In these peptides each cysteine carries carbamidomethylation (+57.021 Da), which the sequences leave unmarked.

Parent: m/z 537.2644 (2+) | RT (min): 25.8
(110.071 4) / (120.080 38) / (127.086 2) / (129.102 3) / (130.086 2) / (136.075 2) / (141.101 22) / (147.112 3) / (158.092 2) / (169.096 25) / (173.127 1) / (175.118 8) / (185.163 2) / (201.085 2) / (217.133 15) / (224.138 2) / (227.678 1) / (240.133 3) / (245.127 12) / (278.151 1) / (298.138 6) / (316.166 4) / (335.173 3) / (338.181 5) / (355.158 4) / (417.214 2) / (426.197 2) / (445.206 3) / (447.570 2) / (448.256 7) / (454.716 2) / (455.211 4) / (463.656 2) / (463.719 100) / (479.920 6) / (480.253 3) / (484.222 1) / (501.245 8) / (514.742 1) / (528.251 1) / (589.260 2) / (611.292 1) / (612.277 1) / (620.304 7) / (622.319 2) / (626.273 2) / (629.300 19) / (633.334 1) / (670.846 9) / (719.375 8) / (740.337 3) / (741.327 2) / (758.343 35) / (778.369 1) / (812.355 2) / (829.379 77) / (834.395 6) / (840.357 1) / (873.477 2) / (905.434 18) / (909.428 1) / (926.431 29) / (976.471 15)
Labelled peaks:
y1+ +K	147.112
y2+ +M	278.151
y3+ +G	335.173
y4+ +I	448.256
y6+ +GD	620.304
y7+ +V	719.375
y8+ +D	834.395
y9+ +A	905.434
y10+ +A	976.471
b2+ +PA	169.096
b3+ +A	240.133
b4+ +D	355.158
b7+ +VGD	626.273
y1-H2O+	129.102
y1-NH3+	130.086
b9-H2O+	778.369
a2+	141.101
Likeliest peptide: PAADVGDIGMK (prob. 0.99)
Molecular formula: C45H76N12O16S
Bond coverage: 9 of 10
Protein: Sialic acid-binding Ig-like lectin 7 (SIGLEC7, Q9Y286)
Position in protein: 386-396
Protein's organism: Homo sapiens
Residues the ladder does not order: G6-D7

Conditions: The sample was prepared from Homo sapiens. Digestion enzyme: trypsin. Mass spectrometer: Orbitrap Exploris 480. Fragmentation method: HCD.